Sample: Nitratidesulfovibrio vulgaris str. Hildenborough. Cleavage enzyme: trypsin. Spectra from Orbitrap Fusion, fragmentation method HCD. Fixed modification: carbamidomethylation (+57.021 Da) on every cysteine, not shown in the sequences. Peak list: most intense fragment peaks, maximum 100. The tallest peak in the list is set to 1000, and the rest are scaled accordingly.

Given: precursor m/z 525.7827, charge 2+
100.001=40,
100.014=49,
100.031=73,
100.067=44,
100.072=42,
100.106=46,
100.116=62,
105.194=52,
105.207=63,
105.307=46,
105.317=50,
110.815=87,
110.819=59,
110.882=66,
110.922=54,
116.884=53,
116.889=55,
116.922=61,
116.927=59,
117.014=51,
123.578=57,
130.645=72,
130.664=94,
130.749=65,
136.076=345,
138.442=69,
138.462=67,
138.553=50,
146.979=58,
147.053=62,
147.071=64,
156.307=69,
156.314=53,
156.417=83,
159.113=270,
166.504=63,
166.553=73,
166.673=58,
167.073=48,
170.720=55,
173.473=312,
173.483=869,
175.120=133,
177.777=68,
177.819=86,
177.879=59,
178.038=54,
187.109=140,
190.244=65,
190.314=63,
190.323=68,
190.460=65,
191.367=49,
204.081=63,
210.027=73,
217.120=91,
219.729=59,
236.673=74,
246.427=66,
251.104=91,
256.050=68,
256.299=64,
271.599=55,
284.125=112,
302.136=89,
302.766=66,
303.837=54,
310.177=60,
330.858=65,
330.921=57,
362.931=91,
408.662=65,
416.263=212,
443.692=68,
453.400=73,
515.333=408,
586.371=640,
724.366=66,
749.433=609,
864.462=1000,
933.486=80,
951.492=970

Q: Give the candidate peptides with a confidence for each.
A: VSDYAVQLR (prob. 0.99)

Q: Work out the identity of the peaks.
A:
imm(Y): 136.08
a2: 159.11
y1: 175.12
b2: 187.11
b3-H2O: 284.13
b3: 302.14
y3: 416.26
y4: 515.33
y5: 586.37
y6: 749.43
y7: 864.46
y8-H2O: 933.49
y8: 951.49

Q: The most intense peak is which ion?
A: m/z 864.462 is assigned as y7, that is, the last 7 residues (DYAVQLR), charge 1+.

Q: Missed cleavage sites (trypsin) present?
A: It has none.

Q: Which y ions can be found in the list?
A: y1, y3, y4, y5, y6, y7 and y8.

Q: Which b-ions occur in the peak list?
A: b2 and b3.